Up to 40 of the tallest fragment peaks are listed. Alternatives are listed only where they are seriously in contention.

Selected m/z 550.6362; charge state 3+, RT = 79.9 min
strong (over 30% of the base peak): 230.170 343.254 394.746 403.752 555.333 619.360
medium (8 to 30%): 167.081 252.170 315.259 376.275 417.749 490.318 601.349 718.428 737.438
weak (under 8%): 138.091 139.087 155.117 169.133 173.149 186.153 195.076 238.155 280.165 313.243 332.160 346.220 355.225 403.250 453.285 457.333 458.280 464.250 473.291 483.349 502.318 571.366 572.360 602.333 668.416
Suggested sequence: (tmt)-LPDLS(ph)PVENK(tmt), probability 99%
Modified residues: a TMT 6/10/11-plex tag on the N-terminus, phosphorylation on S5 and a TMT 6/10/11-plex tag on K10
Error: +1.5 ppm
Intensity explained: 51%
Bonds covered: 7 of 9
Source protein: Protein PRRC2C (PRRC2C, Q9Y520)
Species: Homo sapiens
Precursor neutral mass: 1648.887 Da
Residues the ladder does not order: P2-D3, S5-P6
Fragment ions: y1+ at 376.275; y2+ at 490.318; y3+ at 619.360; y4+ at 718.428; b1+ at 343.254; b3+ at 555.333; b4+ at 668.416; y2-NH3+ at 473.291; y3-H2O+ at 601.349; y3-NH3+ at 602.333; b5-H3PO4+ at 737.438; a1+ at 315.259; tag ion at 230.170

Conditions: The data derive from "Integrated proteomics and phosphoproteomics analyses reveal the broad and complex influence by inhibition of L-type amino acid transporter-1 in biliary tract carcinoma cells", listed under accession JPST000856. The analysed material came from Homo sapiens. The sample: strain: HuCCT1; material: biliary tract cancer cells; extract: IMAC phosphopeptide enrichment. Protease used: trypsin. The instrument was Q Exactive.